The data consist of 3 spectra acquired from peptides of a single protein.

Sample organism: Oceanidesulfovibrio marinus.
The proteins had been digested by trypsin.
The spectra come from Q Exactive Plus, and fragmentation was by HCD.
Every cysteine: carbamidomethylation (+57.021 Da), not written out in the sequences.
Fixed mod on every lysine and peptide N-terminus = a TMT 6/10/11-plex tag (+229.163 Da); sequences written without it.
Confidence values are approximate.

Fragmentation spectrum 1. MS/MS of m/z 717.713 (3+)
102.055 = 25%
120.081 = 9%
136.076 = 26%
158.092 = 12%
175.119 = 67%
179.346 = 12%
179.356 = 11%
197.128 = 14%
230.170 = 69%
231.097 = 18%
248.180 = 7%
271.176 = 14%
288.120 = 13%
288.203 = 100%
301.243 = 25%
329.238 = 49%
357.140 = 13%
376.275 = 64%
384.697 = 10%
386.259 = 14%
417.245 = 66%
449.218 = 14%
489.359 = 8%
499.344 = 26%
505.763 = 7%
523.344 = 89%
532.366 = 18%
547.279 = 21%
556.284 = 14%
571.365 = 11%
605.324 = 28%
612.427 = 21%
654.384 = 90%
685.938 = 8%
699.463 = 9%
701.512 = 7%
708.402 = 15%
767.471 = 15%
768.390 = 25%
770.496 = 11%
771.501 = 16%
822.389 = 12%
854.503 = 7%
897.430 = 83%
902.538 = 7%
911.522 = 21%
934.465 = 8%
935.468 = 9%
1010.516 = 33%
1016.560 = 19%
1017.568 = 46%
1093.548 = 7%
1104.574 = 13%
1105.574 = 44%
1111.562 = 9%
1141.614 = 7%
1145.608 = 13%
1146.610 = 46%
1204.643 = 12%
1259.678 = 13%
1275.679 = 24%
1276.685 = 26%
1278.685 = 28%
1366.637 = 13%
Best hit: GFGNYEITEGSIMFK
Match confidence: near certain, 99%
Peak labels: 376.275 (y1); 523.344 (y2); 654.384 (y3); 767.471 (y4); 854.503 (y5); 911.522 (y6); 1141.614 (y8); 605.324 (b4); 768.390 (b5); 897.430 (b6); 1010.516 (b7); 1111.562 (b8); 1093.548 (b8-H2O); 1366.637 (b11-H2O); 288.120 (TEG internal); 102.055 (imm. E); 120.081 (imm. F); 136.076 (imm. Y); 230.170 (cleaved tag)

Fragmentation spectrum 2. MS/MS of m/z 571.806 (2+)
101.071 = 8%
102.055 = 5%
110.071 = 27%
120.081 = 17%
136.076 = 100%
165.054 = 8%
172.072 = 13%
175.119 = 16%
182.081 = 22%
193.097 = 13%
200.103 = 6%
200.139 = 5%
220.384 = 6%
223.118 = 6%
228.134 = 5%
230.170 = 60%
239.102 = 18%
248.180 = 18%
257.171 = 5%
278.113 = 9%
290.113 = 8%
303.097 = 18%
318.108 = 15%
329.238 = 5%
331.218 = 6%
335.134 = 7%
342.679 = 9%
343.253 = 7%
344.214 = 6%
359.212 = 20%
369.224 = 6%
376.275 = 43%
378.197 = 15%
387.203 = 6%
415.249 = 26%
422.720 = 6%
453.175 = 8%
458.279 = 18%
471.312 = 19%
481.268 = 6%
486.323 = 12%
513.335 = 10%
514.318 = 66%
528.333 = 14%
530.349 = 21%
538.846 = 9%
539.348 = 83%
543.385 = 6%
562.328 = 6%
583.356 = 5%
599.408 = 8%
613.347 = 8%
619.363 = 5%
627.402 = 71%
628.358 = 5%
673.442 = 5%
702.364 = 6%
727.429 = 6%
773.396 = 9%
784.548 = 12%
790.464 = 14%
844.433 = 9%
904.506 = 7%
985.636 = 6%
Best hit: GQVLYNGY
Match confidence: near certain, 99%
Peak labels: 182.081 (y1); 239.102 (y2); 415.249 (b2); 514.318 (b3); 627.402 (b4); 790.464 (b5); 904.506 (b6); 335.134 (y3-H2O); 486.323 (a3); 599.408 (a4); 101.071 (imm. Q); 136.076 (imm. Y); 230.170 (cleaved tag)

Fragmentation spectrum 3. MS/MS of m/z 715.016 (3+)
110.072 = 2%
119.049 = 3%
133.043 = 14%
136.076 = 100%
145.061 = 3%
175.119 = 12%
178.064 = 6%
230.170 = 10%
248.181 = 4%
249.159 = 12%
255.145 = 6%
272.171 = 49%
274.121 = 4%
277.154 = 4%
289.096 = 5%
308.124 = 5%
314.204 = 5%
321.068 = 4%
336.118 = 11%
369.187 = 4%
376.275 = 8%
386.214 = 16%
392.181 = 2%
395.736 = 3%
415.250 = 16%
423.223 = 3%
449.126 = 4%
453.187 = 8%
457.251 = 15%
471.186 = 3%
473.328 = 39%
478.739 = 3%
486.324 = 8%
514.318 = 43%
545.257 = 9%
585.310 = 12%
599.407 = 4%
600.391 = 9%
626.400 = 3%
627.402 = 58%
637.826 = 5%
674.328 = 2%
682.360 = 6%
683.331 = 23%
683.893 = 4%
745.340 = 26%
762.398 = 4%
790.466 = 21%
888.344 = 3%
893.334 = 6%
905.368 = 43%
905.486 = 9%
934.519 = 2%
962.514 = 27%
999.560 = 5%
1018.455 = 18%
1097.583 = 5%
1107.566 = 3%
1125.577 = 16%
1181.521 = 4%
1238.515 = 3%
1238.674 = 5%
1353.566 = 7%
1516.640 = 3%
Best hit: GQVLYN[Deamidated]GYLCCQANPR
Match confidence: near certain, 99%
Peak labels: 175.119 (y1); 272.171 (y2); 386.214 (y3); 457.251 (y4); 585.310 (y5); 745.340 (y6); 905.368 (y7); 453.187 (y7²⁺); 1018.455 (y8); 1181.521 (y9); 1353.566 (y11); 1516.640 (y12); 415.250 (b2); 514.318 (b3); 627.402 (b4); 790.466 (b5); 905.486 (b6); 962.514 (b7); 1125.577 (b8); 255.145 (y2-NH3); 369.187 (y3-NH3); 888.344 (y7-NH3); 1107.566 (b8-H2O); 486.324 (a3); 599.407 (a4); 934.519 (a7); 1097.583 (a8); 249.159 (LY-CO internal); 274.121 (LC internal); 277.154 (LY internal); 289.096 (CQ internal); 321.068 (CC internal); 336.118 (YN[Deamidated]G internal); 392.181 (LYN[Deamidated] internal); 449.126 (CCQ internal); 133.043 (imm. C(cam)); 136.076 (imm. Y); 230.170 (cleaved tag)

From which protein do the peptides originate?
ABC transporter ATP-binding protein (DQK91_11760, A0A6P1ZJG6).

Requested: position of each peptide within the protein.
GFGNYEITEGSIMFK (49-63), GQVLYNGY (218-225), GQVLYNGYLCCQANPR (218-233).

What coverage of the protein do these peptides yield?
Coverage by residue: 31 of 252 (12%).